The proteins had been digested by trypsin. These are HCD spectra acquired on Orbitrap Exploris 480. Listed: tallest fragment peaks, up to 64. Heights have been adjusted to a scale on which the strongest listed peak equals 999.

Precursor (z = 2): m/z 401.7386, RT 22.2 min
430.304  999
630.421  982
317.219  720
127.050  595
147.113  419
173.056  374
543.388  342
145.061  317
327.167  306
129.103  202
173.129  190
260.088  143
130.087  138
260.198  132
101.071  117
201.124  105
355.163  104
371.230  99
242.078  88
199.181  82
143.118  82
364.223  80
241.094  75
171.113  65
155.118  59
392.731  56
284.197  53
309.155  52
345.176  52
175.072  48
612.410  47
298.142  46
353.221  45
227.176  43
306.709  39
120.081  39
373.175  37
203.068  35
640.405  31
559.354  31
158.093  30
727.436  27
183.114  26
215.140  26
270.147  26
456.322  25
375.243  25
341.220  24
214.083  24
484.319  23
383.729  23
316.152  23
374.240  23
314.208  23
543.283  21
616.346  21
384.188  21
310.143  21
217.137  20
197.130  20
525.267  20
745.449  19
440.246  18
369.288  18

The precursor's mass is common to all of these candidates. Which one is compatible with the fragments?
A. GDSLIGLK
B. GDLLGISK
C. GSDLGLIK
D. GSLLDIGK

GDSLIGLK, candidate A.

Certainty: 0.99
Annotation: y1 +K = 147.113; y2 +L = 260.198; y3 +G = 317.219; y4 +I = 430.304; y5 +L = 543.388; y6 +S = 630.421; y7 +D = 745.449; b2 +GD = 173.056; b3 +S = 260.088; b4 +L = 373.175; b6 +IG = 543.283; y1-H2O = 129.103; y1-NH3 = 130.087; y6-H2O = 612.410; y6-H2O++ = 306.709; y7-H2O = 727.436; y7-H2O++ = 364.223; b3-H2O = 242.078; b4-H2O = 355.163; b6-H2O = 525.267; a2 = 145.061; a4 = 345.176; precursor-H2O++ = 392.731; internal IG-CO = 143.118; internal IG = 171.113; internal SL-CO = 173.129; internal DS-CO = 175.072; internal SL-H2O = 183.114; internal LI-CO = 199.181; internal SL = 201.124; internal DS = 203.068; internal LI = 227.176; internal LIG = 284.197; internal DSL-H2O = 298.142; internal SLI = 314.208; internal DSL = 316.152; internal SLIG = 371.230